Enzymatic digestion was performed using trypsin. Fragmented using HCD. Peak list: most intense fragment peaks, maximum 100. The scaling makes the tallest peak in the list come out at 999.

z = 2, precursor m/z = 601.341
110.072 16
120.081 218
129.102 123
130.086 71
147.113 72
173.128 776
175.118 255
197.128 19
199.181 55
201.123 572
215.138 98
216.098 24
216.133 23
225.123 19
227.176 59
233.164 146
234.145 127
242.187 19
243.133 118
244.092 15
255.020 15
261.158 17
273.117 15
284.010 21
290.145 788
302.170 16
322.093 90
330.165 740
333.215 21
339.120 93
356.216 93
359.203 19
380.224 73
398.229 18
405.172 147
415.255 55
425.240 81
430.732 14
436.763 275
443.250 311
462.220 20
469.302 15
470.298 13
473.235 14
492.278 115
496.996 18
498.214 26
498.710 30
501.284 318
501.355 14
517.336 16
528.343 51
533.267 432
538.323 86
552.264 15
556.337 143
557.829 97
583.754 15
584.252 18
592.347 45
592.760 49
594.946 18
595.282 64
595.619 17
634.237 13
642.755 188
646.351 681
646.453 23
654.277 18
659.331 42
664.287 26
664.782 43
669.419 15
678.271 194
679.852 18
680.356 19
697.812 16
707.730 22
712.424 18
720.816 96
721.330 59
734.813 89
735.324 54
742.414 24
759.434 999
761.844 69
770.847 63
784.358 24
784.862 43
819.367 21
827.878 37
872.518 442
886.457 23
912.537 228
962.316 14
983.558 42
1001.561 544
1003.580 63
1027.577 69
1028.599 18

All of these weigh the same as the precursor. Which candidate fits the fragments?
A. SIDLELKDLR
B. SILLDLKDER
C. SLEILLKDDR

C fits best. Compare the matched b and y ions: 6 for A, 6 for B and 18 for C.

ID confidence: 99%
Fragment annotation: y(6) at 759.434, y(2) at 290.145, a(2) at 173.128, b(3) at 330.165, y(5) at 646.351, b(2) at 201.123, y(8) at 1001.561, y(7) at 872.518, y(4) at 533.267, y(8)^2+ at 501.284, b(4) at 443.250, y(7)^2+ at 436.763, y(1) at 175.118, b(8) at 912.537, y(3) at 405.172, b(5) at 556.337, int. LE at 243.133, y(8)-H2O^2+ at 492.278, int. LE-CO at 215.138, y(9)^2+ at 557.829, int. LEI at 356.216, b(5)-H2O at 538.323, b(4)-H2O at 425.240, y(6)^2+ at 380.224, int. IL at 227.176, int. IL-CO at 199.181, a(4) at 415.255, y(8)-H2O at 983.558, y(6)-NH3 at 742.414, int. LE-H2O at 225.123, int. LK at 242.187, a(3) at 302.170, int. LEIL at 469.302, b(6) at 669.419, y(2)-NH3 at 273.117, int. LLKD at 470.298